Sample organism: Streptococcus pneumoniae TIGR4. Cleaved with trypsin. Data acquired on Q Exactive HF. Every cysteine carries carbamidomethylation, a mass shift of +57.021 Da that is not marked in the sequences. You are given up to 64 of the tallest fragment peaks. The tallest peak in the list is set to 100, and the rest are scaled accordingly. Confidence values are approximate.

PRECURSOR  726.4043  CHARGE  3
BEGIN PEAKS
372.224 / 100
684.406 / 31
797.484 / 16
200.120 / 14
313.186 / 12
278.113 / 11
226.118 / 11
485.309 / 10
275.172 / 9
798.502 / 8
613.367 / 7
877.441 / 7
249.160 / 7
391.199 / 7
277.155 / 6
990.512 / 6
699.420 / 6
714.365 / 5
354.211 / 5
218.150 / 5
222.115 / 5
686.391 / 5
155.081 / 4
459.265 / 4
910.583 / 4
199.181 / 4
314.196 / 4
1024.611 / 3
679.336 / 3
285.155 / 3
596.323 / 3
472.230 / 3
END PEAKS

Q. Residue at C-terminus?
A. Residue: lysine (K).

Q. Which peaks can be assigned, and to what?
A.
m/z 218.150: y2 +AK
m/z 275.172: y3 +G
m/z 372.224: y4 +P
m/z 485.309: y5 +I
m/z 613.367: y6 +Q
m/z 684.406: y7 +A
m/z 797.484: y8 +I
m/z 910.583: y9 +L
m/z 1024.611: y10 +N
m/z 877.441: b8
m/z 990.512: b9 +L
m/z 354.211: y4-H2O
m/z 155.081: internal-PG
m/z 226.118: internal-PGA
m/z 249.160: internal-YL-CO
m/z 277.155: internal-YL
m/z 278.113: internal-YN
m/z 285.155: internal-QGV
m/z 313.186: internal-IAQ
m/z 391.199: internal-LYN

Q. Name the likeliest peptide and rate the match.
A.
1) ITSQQGVYLYNLIAQIPGAK, 99%

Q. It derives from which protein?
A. Amino acid ABC transporter, amino acid-binding protein/permease protein (SP_0453, A0A0H2UNP9), residues 150 to 169.

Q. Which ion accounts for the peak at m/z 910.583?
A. m/z 910.583 is y9: the last 9 residues (LIAQIPGAK), charge 1+.

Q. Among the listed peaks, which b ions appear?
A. b8 and b9.

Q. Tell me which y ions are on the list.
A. y2, y3, y4, y5, y6, y7, y8, y9 and y10.